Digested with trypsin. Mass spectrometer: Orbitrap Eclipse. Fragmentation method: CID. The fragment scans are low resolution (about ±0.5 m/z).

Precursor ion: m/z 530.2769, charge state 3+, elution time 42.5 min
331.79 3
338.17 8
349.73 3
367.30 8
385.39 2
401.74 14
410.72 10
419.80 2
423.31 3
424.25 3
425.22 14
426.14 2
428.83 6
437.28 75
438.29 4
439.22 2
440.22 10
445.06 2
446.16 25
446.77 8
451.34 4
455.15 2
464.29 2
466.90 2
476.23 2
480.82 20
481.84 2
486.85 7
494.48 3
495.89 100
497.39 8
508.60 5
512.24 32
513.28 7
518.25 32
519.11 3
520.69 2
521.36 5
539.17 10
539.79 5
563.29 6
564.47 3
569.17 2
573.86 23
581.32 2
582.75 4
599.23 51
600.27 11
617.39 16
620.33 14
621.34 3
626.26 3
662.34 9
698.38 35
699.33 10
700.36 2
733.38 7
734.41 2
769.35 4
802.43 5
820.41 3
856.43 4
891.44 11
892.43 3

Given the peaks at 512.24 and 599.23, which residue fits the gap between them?
Here the gap is 86.99, a match for serine (S) with its residue mass of 87.03.

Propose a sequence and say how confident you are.
(+304.21)-EEVASAVSSSYR
How sure: 99%

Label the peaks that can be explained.
338.17	y2
349.73	y6++
410.72	b5++
425.22	y3
426.14	y3 13C
428.83	y8++
437.28	b6-H2O++
446.16	b6++
464.29	y9++
495.89	b7++
512.24	y4
513.28	y4 13C
539.17	b8++
563.29	b2
573.86	b9-H2O++
582.75	b9++
599.23	y5
600.27	y5 13C
617.39	b10-H2O++
626.26	b10++
662.34	b3
698.38	y6
699.33	y6 13C
733.38	b4
734.41	b4 13C
769.35	y7
802.43	b5-H2O
820.41	b5
856.43	y8
891.44	b6
892.43	b6 13C

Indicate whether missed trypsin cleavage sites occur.
There are none.

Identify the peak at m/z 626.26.
The signal at m/z 626.26 corresponds to b10++, namely the first 10 residues (EEVASAVSSS), charge 2+.

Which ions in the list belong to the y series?
y2, y3, y4, y5, y6, y7, y8 and y9.